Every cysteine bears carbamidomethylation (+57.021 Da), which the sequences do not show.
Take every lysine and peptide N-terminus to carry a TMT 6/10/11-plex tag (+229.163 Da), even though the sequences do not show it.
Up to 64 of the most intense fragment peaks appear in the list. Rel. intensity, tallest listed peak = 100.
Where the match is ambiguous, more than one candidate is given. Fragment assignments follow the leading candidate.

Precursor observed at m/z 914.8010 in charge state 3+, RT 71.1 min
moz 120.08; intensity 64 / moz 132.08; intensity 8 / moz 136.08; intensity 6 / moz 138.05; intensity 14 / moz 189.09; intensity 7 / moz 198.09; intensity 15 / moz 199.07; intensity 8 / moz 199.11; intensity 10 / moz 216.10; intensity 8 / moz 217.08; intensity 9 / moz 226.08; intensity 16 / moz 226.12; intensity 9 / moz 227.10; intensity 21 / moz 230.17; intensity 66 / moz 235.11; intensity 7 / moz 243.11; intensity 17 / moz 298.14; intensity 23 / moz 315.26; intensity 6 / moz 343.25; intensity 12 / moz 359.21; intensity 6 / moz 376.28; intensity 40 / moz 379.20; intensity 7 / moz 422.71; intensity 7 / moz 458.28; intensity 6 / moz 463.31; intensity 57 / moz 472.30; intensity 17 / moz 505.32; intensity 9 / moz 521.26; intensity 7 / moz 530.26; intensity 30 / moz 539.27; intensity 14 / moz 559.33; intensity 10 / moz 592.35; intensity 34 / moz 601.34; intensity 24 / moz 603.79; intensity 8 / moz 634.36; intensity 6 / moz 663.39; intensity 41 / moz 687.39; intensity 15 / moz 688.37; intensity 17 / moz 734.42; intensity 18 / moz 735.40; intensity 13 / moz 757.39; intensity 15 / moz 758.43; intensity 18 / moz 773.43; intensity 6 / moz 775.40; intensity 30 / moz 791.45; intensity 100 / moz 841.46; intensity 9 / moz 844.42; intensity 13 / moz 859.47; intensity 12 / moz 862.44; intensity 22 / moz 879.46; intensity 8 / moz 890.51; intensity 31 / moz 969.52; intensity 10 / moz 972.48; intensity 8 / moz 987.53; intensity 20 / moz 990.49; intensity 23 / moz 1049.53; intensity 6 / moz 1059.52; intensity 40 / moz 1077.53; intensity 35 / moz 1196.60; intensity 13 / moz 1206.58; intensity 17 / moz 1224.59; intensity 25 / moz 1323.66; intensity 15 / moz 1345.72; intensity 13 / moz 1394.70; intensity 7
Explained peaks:
- y1 +K, 376.28
- y2 +S, 463.31
- y3 +E, 592.35
- y4 +A, 663.39
- y5 +A, 734.42
- y6 +G, 791.45
- y7 +V, 890.51
- b1 +I, 343.25
- b2 +E, 472.30
- b3 +E, 601.34
- b4 +S, 688.37
- b5 +S, 775.40
- b6 +S, 862.44
- b7 +Q, 990.49
- b8 +S, 1077.53
- b9 +F, 1224.59
- b10 +V, 1323.66
- b11 +A, 1394.70
- y6-H2O, 773.43
- b5-H2O, 757.39
- b6-H2O, 844.42
- b7-H2O, 972.48
- b8-H2O, 1059.52
- b9-H2O, 1206.58
- a1, 315.26
- a8, 1049.53
- a9, 1196.60
- internal ES-CO, 189.09
- internal SQ-H2O, 198.09
- internal ES-H2O, 199.07
- internal SQ, 216.10
- internal ES, 217.08
- internal SF, 235.11
- internal NQ, 243.11
- imm. F, 120.08
- tag ion, 230.17
Peptide: IEESSSQSFVASENQVGAAESK
Probability: 99%
Mods: only the fixed ones
Formula: C110[13C]8H190N28[15N]2O44
Calculated mass: 2741.3761 Da
Explained intensity: 72%
Cleavages seen: 18 of 21
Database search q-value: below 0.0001
Source protein: NEDD4-binding protein 2 (N4BP2, Q86UW6)
Position in protein: 94-115
Precursor neutral mass: 2741.381 Da
Stretches of unproven order: S12-Q15

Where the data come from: The sample is from Homo sapiens. Sample conditions: run type: fraction series; material: cells; fraction: 2. enzyme=trypsin. Fragmentation: HCD; instrument: Q Exactive HF.